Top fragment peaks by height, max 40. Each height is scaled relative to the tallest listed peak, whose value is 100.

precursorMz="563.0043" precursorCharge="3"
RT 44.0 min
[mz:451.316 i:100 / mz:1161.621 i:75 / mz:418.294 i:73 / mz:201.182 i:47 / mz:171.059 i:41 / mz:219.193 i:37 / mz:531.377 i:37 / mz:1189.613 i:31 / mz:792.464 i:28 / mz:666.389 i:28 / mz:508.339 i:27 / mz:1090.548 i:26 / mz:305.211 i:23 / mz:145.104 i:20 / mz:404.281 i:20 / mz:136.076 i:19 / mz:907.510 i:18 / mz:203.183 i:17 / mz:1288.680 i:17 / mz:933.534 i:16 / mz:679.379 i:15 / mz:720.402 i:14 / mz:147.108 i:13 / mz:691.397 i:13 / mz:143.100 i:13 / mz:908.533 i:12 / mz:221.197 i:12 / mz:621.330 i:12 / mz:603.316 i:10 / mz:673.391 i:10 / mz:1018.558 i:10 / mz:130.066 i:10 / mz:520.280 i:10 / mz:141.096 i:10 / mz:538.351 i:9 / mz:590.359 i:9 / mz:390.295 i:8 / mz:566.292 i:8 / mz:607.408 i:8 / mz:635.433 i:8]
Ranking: {"[iTRAQ8plex]-VWTLEFVGK[iTRAQ8plex]": "very strong, 99%"}
Modified residues: an iTRAQ 8-plex tag on the N-terminus and an iTRAQ 8-plex tag on K9 | Molecular formula: C67[13C]14H127N17[15N]2O19 | Monoisotopic mass: 1685.9966 Da | Error: -3.3 ppm | Intensity explained: 23% | Cleavages seen: 6 of 8 | Protein match: BEN domain-containing protein 3 (Bend3, Q6PAL0) | Organism: Mus musculus | Residues the ladder does not order: T3-E5
Identified fragments:
y1 +K[iTRAQ8plex] 451.32
y2 +G 508.34
y3 +V 607.41
b1 +[iTRAQ8plex]-V 404.28
b2 +W 590.36
b5 +TLE 933.53
b3-H2O 673.39
intact tag 305.21

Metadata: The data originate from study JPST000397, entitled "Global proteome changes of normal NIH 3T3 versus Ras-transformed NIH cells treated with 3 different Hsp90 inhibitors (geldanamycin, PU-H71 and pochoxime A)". Biological source: Mus musculus. Protease for the digest: trypsin. Instrument for these spectra: TripleTOF 5600.